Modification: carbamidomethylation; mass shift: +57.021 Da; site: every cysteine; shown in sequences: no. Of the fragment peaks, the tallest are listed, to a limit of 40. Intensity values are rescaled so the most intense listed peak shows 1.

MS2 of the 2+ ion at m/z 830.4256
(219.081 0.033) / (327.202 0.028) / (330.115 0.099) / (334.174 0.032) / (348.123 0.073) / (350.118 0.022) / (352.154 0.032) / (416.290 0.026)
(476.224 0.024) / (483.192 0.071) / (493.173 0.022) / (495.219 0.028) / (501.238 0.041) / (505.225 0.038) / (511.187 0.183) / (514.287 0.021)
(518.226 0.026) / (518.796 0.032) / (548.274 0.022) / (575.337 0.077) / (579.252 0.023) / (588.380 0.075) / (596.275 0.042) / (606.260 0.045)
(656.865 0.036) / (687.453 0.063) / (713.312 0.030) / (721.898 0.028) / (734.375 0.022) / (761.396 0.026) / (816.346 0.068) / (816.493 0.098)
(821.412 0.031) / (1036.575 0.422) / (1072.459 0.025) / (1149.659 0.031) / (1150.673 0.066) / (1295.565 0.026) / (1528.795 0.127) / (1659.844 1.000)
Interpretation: MSEYLGYEVTALKR - confident, 98%
Mods: none
Chemical formula: C74H118N18O23S
Calculated monoisotopic mass: 1658.8338 Da
Intensity explained: 82%
Cleavages seen: 9 of 13
Precursor neutral mass: 1658.837 Da
Order not fixed by the main ion series: G6-Y7, T10-A11, L12-R14
Ion assignments: y3 = 416.290; y5 = 588.380; y6 = 687.453; y7 = 816.493; y9 = 1036.575; y9^2 = 518.796; y10 = 1149.659; y10^2 = 575.337; y11^2 = 656.865; y13 = 1528.795; b2 = 219.081; b3 = 348.123; b4 = 511.187; b9 = 1072.459; b3-H2O = 330.115; b4-H2O = 493.173; b5-H2O = 606.260; b13-H2O^2 = 734.375; a4 = 483.192; parent-H2O^2 = 821.412; parent = 1659.844; internal-YLG = 334.174

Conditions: Species: Flavobacterium johnsoniae. Cleaved with trypsin. Acquisition instrument: timsTOF Pro.